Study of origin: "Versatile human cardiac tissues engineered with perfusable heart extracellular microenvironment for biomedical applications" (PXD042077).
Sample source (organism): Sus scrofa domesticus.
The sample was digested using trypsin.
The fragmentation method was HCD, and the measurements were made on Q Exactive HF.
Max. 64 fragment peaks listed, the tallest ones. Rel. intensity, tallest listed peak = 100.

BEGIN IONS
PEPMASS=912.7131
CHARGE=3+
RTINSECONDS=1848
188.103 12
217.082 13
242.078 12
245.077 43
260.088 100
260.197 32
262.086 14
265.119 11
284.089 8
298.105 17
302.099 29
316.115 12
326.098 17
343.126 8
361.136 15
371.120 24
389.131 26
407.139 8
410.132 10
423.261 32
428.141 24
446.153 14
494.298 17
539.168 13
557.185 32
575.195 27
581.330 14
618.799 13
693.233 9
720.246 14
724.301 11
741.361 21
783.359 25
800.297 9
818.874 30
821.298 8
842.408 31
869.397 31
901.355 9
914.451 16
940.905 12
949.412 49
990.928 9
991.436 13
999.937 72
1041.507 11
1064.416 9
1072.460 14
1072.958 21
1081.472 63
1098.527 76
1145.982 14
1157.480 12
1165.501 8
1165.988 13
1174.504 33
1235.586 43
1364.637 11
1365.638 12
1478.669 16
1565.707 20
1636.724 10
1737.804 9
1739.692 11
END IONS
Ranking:
1. SGDEGEYTC(cam)TASNEHGQATC(cam)SAYLK (confidence 99%)
Monoisotopic mass: 2735.1075 Da; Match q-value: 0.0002; Neutral mass: 2735.117 Da; Order not shown by the fragments: S1-D3, Q17-A18, L24-K25
Assignments:
  260.088 b3+
  1098.527 y10+
  999.937 y18++
  1081.472 y19++
  949.412 y17++
  245.077 int(DE)
  1235.586 y11+
  1174.504 y21++
  260.197 y2+
  557.185 b6-H2O+
  423.261 y3+
  869.397 y16++
  842.408 y7+
  818.874 y15++
  302.099 int(GDE)
  575.195 b6+
  389.131 b4+
  783.359 y14++
  371.120 b4-H2O+
  428.141 b5-H2O+
  741.361 y6+
  1072.958 y19-NH3++
  1565.707 y14+
  494.298 y4+
  298.105 int(EGE-H2O)
  1478.669 y13+
  361.136 a4+
  581.330 y5+
  1145.982 y20++
  1072.460 y19-H2O++
  262.086 int(TC(cam))
  446.153 b5+
  720.246 b7-H2O+
  991.436 y18-H2O++ isotope
  217.082 int(DE-CO)
  1165.988 y21-NH3++
  940.905 y17-NH3++
  242.078 b3-H2O+
  1365.638 y12+ isotope
  316.115 int(EGE)
  1364.637 y12+
  1041.507 y9+
  265.119 int(YT)
  990.928 y18-H2O++
  1165.501 y21-H2O++
  284.089 int(GDE-H2O)
  821.298 b8-H2O+